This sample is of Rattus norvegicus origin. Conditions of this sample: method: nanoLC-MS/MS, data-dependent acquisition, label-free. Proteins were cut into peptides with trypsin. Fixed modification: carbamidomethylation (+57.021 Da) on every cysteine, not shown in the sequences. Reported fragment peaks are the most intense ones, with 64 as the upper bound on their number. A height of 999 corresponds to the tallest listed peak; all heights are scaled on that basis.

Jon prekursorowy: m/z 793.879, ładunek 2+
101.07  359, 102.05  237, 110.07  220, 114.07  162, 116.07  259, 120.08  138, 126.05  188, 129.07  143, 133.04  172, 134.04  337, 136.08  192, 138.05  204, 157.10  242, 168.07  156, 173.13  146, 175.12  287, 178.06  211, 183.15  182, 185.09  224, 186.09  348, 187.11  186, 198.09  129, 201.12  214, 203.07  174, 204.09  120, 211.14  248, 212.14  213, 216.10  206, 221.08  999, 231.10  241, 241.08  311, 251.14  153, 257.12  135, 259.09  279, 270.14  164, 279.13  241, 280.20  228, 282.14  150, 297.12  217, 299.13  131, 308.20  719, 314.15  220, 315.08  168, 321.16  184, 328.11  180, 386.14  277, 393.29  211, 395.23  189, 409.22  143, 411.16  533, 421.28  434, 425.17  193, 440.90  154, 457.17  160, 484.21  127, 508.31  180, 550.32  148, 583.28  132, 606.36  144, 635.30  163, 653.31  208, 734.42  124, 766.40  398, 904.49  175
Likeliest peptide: EESPPLIGQQSTVSD
Certainty: leaning, 80%
Not ruled out: none of these - doubtful, 20%
Peak annotations:
ion	m/z
y1	134.04
y2	221.08
b2	259.09
b6	653.31
b7	766.40
y2-H2O	203.07
b2-H2O	241.08
b3-H2O	328.11
b4-H2O	425.17
b6-H2O	635.30
a1	102.05
a2	231.10
internal SPP	282.14
internal PPL	308.20
internal GQQ	314.15
internal SPPL	395.23
internal PPLI	421.28
internal PPLIGQ	606.36
imm(Q)	101.07